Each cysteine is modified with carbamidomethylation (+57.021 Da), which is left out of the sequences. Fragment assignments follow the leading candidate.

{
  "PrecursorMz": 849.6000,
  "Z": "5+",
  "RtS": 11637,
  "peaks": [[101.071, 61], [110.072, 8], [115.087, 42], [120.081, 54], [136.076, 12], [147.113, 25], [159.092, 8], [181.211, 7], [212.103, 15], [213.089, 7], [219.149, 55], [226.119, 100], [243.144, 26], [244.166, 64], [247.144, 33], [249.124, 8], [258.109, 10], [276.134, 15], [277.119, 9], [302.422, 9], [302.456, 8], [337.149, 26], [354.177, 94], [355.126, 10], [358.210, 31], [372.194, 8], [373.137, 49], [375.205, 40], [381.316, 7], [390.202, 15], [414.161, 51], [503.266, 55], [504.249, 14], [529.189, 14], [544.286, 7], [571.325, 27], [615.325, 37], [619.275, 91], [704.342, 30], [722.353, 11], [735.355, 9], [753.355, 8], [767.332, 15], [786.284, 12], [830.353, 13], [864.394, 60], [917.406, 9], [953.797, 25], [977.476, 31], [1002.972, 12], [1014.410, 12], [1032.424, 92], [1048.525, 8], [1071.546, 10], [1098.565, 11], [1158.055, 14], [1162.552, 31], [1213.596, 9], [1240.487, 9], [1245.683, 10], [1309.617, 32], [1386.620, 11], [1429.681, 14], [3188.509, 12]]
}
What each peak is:
* 101.071 = Q immonium
* 110.072 = H immonium
* 120.081 = F immonium
* 147.113 = y1
* 159.092 = W immonium
* 219.149 = a2
* 244.166 = y2
* 247.144 = b2
* 354.177 = internal-PQQ
* 355.126 = internal-QED-H2O
* 358.210 = y3
* 373.137 = internal-QED
* 375.205 = b3
* 414.161 = internal-DPNS
* 504.249 = b4
* 544.286 = y4
* 615.325 = y5
* 619.275 = b5
* 830.353 = b7
* 917.406 = b8
* 1014.410 = b9-H2O
* 1032.424 = b9
* 1213.596 = y21²⁺
* 1309.617 = b23²⁺
* 1429.681 = y25²⁺
Top hit: VFQEDPNSDPQQPTFSLTAHLHQAHSQDVNCVAWNPK via the M+1 peak [likely]; else VFQEDPNSDPQQPTFSLTAHLHQAHSQDVN[+0.9840]CVAWNPK [long shot]; else VFQEDPNSDPQQ[+0.9840]PTFSLTAHLHQAHSQDVNCVAWNPK [long shot]

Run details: The specimen is from Homo sapiens. Sample details: material: cell line. Digestion of the proteins employed trypsin. Peptide fragmentation: HCD.